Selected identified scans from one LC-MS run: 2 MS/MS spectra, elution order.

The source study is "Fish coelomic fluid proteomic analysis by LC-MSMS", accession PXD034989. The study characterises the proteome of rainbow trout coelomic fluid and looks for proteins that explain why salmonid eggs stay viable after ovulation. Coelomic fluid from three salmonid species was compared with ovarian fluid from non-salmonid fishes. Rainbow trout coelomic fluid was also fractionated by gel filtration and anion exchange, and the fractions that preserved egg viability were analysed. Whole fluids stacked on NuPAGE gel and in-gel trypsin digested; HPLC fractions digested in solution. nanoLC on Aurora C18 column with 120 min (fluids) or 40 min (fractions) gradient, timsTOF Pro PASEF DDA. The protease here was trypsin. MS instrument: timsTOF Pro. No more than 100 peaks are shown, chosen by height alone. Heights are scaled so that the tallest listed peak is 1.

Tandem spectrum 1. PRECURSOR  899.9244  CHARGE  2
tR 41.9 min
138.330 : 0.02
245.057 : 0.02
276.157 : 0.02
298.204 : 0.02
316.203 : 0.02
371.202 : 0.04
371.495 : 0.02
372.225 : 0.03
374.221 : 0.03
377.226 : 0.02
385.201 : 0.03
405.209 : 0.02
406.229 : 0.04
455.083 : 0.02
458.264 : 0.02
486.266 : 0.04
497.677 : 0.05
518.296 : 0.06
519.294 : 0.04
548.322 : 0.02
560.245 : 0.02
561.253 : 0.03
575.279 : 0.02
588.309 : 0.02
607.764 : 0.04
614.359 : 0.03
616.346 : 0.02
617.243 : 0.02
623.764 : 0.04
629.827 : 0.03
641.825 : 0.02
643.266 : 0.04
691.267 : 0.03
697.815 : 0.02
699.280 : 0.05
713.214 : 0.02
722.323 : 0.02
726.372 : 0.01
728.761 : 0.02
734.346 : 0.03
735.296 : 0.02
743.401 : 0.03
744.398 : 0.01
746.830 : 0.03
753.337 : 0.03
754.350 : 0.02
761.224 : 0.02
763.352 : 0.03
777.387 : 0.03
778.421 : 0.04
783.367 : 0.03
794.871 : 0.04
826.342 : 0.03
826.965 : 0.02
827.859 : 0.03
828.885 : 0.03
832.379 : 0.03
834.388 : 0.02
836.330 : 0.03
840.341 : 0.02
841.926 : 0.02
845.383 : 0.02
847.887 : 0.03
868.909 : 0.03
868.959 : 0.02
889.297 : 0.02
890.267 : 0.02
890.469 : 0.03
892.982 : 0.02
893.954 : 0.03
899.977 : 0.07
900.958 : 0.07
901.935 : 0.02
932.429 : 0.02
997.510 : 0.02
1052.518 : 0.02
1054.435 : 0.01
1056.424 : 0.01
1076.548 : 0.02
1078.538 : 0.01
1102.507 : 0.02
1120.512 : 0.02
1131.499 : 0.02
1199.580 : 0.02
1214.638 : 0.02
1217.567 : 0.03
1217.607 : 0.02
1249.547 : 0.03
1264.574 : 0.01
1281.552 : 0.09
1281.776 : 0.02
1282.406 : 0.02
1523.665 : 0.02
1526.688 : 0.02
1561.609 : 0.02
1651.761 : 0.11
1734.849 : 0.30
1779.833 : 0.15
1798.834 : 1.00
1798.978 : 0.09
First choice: FKELPQFADYM[Oxidation]HEK (strong)
Calculated monoisotopic mass: 1797.8396 Da | Share of listed intensity explained: 37%
Ion assignments:
276.157 y2
405.209 b3
518.296 b4
519.294 b4 iso1
560.245 y4
697.815 y11^2
726.372 b6-NH3
743.401 b6
744.398 b6 iso1
753.337 b12-H2O^2
890.469 b7
1056.424 y8
1076.548 b9
1281.552 y10
1523.665 y12
1651.761 y13
1798.834 parent

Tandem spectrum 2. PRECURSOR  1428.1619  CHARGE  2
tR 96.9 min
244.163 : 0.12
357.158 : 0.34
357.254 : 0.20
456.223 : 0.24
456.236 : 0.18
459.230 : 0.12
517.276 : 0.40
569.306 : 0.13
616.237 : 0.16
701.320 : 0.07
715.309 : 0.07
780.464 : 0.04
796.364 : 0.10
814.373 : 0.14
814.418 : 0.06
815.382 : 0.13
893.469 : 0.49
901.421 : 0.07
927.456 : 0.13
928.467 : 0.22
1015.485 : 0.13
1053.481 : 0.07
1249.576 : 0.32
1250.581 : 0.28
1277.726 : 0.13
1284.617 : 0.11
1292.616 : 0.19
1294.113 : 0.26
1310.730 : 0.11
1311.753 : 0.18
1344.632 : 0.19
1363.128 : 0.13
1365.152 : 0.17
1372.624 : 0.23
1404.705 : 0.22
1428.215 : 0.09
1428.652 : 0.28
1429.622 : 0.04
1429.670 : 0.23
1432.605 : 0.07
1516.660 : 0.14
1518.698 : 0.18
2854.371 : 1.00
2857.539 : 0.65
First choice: [Acetyl]-ASASPC[Carbamidomethyl]VVISDEEQGYDLDLFC[Carbamidomethyl]IPK (strong)
Calculated monoisotopic mass: 2854.3041 Da | Share of listed intensity explained: 28%
Ion assignments:
244.163 y2
357.158 int(PC[Carbamidomethyl]V)
357.254 y3
456.223 int(PC[Carbamidomethyl]VV)
517.276 y4
569.306 int(PC[Carbamidomethyl]VVI)
616.237 b6
715.309 b7
796.364 b8-H2O
814.373 b8
815.382 b8 iso1
927.456 b9
1292.616 y22^2
1363.128 y24-NH3^2